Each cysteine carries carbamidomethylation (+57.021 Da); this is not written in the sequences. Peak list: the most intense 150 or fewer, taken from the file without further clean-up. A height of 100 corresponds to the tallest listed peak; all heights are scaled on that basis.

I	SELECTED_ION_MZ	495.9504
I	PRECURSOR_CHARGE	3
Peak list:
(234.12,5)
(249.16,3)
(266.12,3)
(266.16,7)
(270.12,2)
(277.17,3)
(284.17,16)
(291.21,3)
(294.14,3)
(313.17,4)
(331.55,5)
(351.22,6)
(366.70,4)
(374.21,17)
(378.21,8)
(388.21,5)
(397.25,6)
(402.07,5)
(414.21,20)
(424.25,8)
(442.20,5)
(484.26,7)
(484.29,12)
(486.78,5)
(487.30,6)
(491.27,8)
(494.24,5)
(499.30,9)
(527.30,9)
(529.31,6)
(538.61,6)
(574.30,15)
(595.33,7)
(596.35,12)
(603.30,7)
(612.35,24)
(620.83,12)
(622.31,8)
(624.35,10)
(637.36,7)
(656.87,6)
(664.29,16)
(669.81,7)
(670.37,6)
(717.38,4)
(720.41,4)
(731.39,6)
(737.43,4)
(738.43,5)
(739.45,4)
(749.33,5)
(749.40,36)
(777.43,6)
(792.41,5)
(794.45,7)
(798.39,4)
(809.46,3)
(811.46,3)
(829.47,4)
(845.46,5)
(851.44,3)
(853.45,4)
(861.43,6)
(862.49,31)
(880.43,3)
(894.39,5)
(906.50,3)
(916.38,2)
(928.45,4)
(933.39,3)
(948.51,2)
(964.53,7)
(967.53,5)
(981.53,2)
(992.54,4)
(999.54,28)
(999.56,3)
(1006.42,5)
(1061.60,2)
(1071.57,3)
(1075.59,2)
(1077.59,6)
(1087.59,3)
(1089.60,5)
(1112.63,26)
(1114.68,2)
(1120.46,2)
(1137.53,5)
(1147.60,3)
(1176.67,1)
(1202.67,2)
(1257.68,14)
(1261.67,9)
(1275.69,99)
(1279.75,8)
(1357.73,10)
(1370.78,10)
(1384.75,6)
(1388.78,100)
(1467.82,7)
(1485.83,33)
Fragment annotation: y2 284.17 | y3 397.25 | y4 484.29 | y5 612.35 | y6 749.40 | y7 862.49 | y8 999.54 | y9 1112.63 | y10 1275.69 | y11 1388.78 | b3 374.21 | b5 624.35 | b6 737.43 | b10 1202.67 | b11(2+) 670.37 | y2-H2O 266.16 | y6-H2O 731.39 | y7-NH3 845.46 | y8-H2O 981.53 | y8-H2O(2+) 491.27 | y10-H2O 1257.68 | y11-H2O 1370.78 | b9-H2O 1071.57 | parent 1485.83 | internal HQ 266.12 | internal HLH 388.21 | internal YLH 414.21 | internal LYLH 527.30
Rank 1: PLYLHLHQSLHK
How sure: confident
Not ruled out: -
Calculated mass: 1484.8252 Da; Mass error: +2.8 ppm; Bonds covered: 11 of 11; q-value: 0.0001; Order taken from the database: none

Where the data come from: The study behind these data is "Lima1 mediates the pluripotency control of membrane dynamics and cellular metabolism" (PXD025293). Sample from Mus musculus. The sample: treatment: proximity-dependent biotinylation of Lima1 interactors; extract: anti-biotin antibody enrichment of biotinylated peptides. Proteolysis: trypsin. The instrument in this experiment was timsTOF Pro. The peak lists were processed by MaxQuant, which moves fragments of known charge to their 1+ m/z.